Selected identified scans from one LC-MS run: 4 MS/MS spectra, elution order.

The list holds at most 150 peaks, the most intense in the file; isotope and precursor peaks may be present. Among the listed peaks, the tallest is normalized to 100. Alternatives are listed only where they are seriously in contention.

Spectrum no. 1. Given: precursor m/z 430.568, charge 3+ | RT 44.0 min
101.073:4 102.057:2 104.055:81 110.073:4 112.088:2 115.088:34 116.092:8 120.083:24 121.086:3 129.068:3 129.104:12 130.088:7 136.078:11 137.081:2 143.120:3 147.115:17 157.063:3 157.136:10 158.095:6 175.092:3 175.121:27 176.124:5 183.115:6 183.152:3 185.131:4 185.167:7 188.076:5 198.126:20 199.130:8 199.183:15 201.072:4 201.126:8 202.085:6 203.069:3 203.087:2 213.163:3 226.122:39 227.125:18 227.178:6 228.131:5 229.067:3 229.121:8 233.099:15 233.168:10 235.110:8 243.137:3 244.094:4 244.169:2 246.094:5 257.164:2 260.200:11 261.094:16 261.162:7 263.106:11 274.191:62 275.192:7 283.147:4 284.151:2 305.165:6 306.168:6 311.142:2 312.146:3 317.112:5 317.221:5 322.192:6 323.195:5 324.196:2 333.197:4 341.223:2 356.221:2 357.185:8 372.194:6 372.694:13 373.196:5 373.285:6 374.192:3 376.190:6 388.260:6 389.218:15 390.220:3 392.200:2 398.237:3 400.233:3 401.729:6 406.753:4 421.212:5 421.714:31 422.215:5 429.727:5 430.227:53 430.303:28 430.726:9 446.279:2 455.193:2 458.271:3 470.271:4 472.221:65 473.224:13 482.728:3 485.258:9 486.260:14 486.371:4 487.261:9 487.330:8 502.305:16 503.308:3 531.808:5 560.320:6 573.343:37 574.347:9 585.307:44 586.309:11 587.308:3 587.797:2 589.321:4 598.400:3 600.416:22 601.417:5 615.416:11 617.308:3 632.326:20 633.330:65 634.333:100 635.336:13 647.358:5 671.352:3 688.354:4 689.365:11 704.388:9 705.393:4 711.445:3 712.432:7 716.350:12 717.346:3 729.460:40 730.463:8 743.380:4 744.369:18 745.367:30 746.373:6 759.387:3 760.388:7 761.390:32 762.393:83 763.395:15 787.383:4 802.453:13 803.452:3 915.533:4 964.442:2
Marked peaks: 175.121 is y1 | 274.191 is y2 | 389.218 is y3 | 502.305 is y4 | 573.343 is y5 | 704.388 is y6 | 472.221 is b4 | 585.307 is b5 | 716.350 is b6 | 787.383 is b7 | 158.095 is y1-NH3 | 257.164 is y2-NH3 | 372.194 is y3-NH3 | 400.233 is y7-H2O++ | 455.193 is b4-NH3 | 688.354 is a6 | 759.387 is a7 | 102.057 is E immonium | 104.055 is M immonium | 112.088 is R-NH3 immonium | 176.124 is y1 iso1 | 275.192 is y2 iso1 | 390.220 is y3 iso1 | 473.224 is b4 iso1 | 503.308 is y4 iso1 | 574.347 is y5 iso1 | 586.309 is b5 iso1 | 587.308 is b5 iso2 | 705.393 is y6 iso1 | 760.388 is a7 iso1
Peptide candidates:
1. RAEDIMALDVR isolated at M+1 - very strong, 99%

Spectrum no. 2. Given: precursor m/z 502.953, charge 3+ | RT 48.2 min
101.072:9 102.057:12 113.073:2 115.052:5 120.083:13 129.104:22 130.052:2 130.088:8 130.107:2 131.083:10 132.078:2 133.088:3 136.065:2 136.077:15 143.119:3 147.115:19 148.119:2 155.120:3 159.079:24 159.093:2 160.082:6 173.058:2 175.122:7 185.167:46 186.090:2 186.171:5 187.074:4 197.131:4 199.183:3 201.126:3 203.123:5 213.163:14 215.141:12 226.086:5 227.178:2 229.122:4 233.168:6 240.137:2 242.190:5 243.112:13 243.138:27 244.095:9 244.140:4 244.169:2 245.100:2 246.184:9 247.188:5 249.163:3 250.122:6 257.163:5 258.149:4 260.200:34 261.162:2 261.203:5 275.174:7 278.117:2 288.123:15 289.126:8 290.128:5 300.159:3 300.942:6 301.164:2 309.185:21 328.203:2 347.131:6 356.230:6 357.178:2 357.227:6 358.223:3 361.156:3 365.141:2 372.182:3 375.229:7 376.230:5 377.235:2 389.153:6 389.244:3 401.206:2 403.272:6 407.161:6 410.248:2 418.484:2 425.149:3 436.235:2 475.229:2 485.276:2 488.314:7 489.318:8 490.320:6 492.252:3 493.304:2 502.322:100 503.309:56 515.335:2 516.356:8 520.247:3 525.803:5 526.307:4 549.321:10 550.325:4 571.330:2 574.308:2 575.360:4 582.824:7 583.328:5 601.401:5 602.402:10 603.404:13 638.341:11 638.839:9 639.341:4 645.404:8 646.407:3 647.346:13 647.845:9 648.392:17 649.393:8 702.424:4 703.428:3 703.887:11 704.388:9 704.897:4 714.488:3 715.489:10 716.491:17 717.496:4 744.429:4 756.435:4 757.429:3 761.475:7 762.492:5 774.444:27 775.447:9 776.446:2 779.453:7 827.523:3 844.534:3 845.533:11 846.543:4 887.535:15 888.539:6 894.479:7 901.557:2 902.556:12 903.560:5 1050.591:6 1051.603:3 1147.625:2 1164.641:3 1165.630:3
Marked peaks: 147.115 is y1 | 275.174 is y2 | 403.272 is y3 | 516.356 is y4 | 645.404 is y5 | 774.444 is y6 | 887.535 is y7 | 1050.591 is y8 | 525.803 is y8++ | 1164.641 is y9 | 582.824 is y9++ | 647.346 is y10++ | 703.887 is y11++ | 213.163 is b2 | 129.104 is y1-H2O | 130.088 is y1-NH3 | 257.163 is y2-H2O | 258.149 is y2-NH3 | 756.435 is y6-H2O | 1147.625 is y9-NH3 | 574.308 is y9-NH3++ | 638.341 is y10-H2O++ | 185.167 is a2 | 372.182 is int. LEE | 389.153 is int. ENY-H2O | 407.161 is int. ENY | 520.247 is int. LENY | 101.072 is Q immonium | 102.057 is E immonium | 136.077 is Y immonium | 130.107 is y1-H2O iso1 | 148.119 is y1 iso1 | 186.171 is a2 iso1 | 526.307 is y8++ iso1 | 583.328 is y9++ iso1 | 638.839 is y10-H2O++ iso1 | 639.341 is y10-H2O++ iso2 | 646.407 is y5 iso1 | 647.845 is y10++ iso1 | 704.388 is y11++ iso1 | 775.447 is y6 iso1 | 776.446 is y6 iso2 | 888.539 is y7 iso1 | 1051.603 is y8 iso1
Peptide candidates:
1. VLENYLEELKQK isolated at M+1 - very strong, 99%

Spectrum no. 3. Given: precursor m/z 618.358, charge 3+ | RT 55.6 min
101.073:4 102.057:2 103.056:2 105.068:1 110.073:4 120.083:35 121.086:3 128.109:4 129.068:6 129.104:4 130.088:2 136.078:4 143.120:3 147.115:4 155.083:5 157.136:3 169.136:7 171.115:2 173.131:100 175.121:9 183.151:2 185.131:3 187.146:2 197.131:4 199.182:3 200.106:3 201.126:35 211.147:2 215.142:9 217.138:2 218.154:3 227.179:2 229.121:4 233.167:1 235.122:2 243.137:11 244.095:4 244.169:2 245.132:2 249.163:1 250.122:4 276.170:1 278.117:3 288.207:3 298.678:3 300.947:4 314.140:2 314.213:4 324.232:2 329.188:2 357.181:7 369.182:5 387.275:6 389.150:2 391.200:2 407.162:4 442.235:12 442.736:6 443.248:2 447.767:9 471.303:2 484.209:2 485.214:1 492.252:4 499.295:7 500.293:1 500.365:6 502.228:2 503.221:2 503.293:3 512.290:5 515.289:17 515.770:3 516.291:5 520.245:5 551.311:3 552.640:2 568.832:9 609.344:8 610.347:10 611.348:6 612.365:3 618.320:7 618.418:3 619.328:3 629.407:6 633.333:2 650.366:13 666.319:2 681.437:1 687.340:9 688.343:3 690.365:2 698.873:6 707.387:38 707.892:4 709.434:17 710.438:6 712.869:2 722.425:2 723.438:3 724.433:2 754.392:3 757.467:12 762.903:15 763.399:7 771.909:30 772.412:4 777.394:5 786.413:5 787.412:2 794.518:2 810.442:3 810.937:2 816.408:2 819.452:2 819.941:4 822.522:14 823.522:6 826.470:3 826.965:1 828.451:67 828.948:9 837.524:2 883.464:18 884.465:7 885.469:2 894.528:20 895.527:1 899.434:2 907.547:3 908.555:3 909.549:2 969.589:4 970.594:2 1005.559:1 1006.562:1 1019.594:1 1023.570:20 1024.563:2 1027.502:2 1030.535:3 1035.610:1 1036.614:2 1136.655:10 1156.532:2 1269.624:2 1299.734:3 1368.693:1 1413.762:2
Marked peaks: 147.115 is y1 | 218.154 is y2 | 515.289 is y5 | 687.340 is y7 | 786.413 is y8 | 883.464 is y9 | 442.235 is y9++ | 1030.535 is y10 | 515.770 is y10++ | 329.188 is b3 | 499.295 is b5 | 298.678 is b6++ | 709.434 is b7 | 822.522 is b8 | 969.589 is b9 | 129.104 is y1-H2O | 130.088 is y1-NH3 | 201.126 is y2-NH3 | 369.182 is b4-NH3 | 471.303 is a5 | 681.437 is a7 | 324.232 is int. IPI | 102.057 is E immonium | 120.083 is F immonium | 121.086 is F immonium iso1 | 442.736 is y9++ iso1 | 516.291 is y5 iso1 | 688.343 is y7 iso1 | 710.438 is b7 iso1 | 787.412 is y8 iso1 | 823.522 is b8 iso1 | 884.465 is y9 iso1 | 885.469 is y9 iso2 | 970.594 is b9 iso1
Peptide candidates:
1. KAEGIPIIFPVGDPAEAK isolated at M+1 - very strong, 99%

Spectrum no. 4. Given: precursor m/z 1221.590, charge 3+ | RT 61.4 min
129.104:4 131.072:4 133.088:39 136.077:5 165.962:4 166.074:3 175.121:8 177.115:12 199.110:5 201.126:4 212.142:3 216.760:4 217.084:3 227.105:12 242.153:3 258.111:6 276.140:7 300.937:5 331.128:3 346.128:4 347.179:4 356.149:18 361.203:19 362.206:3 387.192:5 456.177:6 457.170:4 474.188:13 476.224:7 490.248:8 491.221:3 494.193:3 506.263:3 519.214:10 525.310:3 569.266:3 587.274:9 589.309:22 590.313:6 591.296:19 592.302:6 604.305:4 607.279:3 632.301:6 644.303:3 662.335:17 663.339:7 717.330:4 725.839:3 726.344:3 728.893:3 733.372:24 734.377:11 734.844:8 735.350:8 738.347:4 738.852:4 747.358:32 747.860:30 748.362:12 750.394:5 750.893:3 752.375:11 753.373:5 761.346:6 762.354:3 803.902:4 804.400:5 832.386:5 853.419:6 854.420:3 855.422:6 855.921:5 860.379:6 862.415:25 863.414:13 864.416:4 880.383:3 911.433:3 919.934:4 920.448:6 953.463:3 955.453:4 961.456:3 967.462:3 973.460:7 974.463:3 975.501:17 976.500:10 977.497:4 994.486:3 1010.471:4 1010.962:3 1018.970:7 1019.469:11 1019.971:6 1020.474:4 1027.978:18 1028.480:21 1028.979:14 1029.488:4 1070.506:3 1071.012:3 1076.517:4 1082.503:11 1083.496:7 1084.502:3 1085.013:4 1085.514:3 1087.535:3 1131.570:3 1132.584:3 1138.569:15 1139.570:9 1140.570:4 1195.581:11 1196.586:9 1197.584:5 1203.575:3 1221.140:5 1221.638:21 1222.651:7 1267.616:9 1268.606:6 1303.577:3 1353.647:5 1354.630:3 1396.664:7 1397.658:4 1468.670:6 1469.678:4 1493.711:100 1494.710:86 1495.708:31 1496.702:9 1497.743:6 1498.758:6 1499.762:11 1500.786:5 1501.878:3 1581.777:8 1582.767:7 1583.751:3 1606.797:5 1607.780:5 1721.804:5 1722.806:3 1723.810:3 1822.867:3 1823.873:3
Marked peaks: 175.121 is y1 | 361.203 is y2 | 490.248 is y3 | 591.296 is y4 | 662.335 is y5 | 733.372 is y6 | 862.415 is y7 | 975.501 is y8 | 1138.569 is y9 | 1267.616 is y10 | 1396.664 is y11 | 1493.711 is y12 | 747.358 is y12++ | 1606.797 is y13 | 803.902 is y13++ | 1822.867 is y15 | 276.140 is b2 | 347.179 is b3 | 476.224 is b4 | 589.309 is b5 | 752.375 is b6 | 853.419 is b7 | 967.462 is b8 | 1082.503 is b9 | 1195.581 is b10 | 1353.647 is b12 | 1468.670 is b13 | 734.844 is b13++ | 1581.777 is b14 | 855.422 is b15++ | 919.934 is b16++ | 1027.978 is b18++ | 738.347 is y12-H2O++ | 738.852 is y12-NH3++ | 212.142 is b2-CH4SO | 525.310 is b5-CH4SO | 735.350 is b6-NH3 | 725.839 is b13-H2O++ | 911.433 is b16-NH3++ | 961.456 is b17-H2O++ | 1018.970 is b18-H2O++ | 1019.469 is b18-NH3++ | 199.110 is int. PE-CO | 217.084 is int. TD | 227.105 is int. PE | 242.153 is int. IQ | 258.111 is int. QE | 331.128 is int. TND | 346.128 is int. ETD | 356.149 is int. PEE | 387.192 is int. DLGT | 474.188 is int. QETD | 494.193 is int. YTND | 519.214 is int. PEEY | 632.301 is int. PEEYL | 761.346 is int. PEEYLE | 136.077 is Y immonium | 362.206 is y2 iso1 | 590.313 is b5 iso1 | 592.302 is y4 iso1 | 663.339 is y5 iso1 | 726.344 is b13-H2O++ iso1 | 734.377 is y6 iso1 | 747.860 is y12++ iso1 | 748.362 is y12++ iso2 | 753.373 is b6 iso1 | 762.354 is int. PEEYLE iso1 | 804.400 is y13++ iso1 | 854.420 is b7 iso1 | 855.921 is b15++ iso1 | 863.414 is y7 iso1 | 864.416 is y7 iso2 | 976.500 is y8 iso1 | 977.497 is y8 iso2 | 1019.971 is b18-NH3++ iso1 | 1020.474 is b18-NH3++ iso2 | 1028.480 is b18++ iso1 | 1028.979 is b18++ iso2 | 1029.488 is b18++ iso3 | 1139.570 is y9 iso1 | 1140.570 is y9 iso2 | 1196.586 is b10 iso1 | 1197.584 is b10 iso2 | 1397.658 is y11 iso1 | 1469.678 is b13 iso1 | 1494.710 is y12 iso1 | 1495.708 is y12 iso2 | 1496.702 is y12 iso3 | 1823.873 is y15 iso1
Peptide candidates:
1. M(ox)KAEIYTNDLGTDIQETDIPEEYLEAATEWR isolated at M+2 - very strong, 99%

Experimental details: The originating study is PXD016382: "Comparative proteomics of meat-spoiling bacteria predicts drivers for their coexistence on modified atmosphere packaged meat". Recorded for this sample: material: bacterial cells; medium: meat simulation medium; time: exponential growth phase. The protein sample was treated with trypsin for digestion. The peptide ions were fragmented by HCD; the mass spectrometer was Q Exactive HF-X.